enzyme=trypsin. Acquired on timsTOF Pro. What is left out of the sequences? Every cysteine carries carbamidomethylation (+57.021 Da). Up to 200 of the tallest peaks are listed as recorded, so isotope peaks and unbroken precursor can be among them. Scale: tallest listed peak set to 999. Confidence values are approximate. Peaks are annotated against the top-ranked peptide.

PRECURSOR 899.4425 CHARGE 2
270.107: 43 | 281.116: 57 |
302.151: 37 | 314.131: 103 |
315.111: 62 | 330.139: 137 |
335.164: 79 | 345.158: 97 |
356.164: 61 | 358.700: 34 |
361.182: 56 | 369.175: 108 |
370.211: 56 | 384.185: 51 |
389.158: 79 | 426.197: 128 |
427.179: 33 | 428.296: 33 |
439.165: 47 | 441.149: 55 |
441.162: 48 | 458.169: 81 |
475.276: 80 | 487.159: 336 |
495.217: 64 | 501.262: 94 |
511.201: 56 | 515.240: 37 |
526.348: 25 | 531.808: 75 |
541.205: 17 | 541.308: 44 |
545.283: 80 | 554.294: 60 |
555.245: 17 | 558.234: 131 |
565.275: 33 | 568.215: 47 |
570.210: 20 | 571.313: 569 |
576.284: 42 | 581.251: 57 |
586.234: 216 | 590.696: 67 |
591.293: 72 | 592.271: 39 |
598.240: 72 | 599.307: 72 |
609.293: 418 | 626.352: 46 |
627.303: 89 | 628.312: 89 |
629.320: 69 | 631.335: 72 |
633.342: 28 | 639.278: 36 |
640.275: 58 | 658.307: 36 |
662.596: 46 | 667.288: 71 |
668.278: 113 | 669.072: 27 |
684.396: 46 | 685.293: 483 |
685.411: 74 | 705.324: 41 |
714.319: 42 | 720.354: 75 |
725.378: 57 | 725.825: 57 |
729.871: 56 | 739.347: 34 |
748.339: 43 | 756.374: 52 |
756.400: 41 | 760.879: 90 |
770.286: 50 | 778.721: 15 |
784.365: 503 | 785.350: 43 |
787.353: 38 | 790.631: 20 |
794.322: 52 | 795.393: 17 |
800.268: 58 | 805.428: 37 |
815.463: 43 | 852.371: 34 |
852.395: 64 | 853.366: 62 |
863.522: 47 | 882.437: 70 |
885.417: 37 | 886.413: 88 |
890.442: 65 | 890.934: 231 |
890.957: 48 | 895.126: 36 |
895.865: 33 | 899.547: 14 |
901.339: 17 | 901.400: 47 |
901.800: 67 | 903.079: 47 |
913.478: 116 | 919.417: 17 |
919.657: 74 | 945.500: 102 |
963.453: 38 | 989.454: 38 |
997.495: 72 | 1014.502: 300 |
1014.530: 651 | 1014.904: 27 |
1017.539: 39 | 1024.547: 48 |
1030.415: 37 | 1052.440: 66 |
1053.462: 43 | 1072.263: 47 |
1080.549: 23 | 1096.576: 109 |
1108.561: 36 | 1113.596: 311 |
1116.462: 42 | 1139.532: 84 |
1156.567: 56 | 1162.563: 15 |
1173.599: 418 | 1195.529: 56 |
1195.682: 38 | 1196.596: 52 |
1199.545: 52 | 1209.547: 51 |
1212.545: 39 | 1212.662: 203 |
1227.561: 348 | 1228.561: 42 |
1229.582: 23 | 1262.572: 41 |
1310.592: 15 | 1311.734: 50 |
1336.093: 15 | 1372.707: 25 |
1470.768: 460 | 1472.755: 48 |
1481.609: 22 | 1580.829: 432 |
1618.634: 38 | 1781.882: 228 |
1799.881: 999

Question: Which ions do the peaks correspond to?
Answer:
361.182: y3 +ADR
571.313: y5 +PL
684.396: y6 +I
913.478: y8 +ND
1014.530: y9 +T
1113.596: y10 +V
1212.662: y11 +V
1311.734: y12 +V
1580.829: y15 +PGD
315.111: b3 +CGP
487.159: b5 +GD
586.234: b6 +V
685.293: b7 +V
784.365: b8 +V
885.417: b9 +T
1227.561: b12 +NDI
554.294: y5-NH3
997.495: y9-NH3
1096.576: y10-NH3
568.215: b6-H2O
667.288: b7-H2O
1209.547: b12-H2O
558.234: a6
756.374: a8
890.442: prec-H2O++
890.934: prec-NH3++
270.107: int(PGD)
369.175: int(PGDV)
1228.561: b12 isotope

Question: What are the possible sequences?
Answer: CGPGDVVVTNDIPLADR (0.99)

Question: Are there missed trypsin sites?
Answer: It has none.

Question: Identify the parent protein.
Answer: UPF0178 protein CCNA_01273 (CCNA_01273, B8H4A1), residues 65 to 81.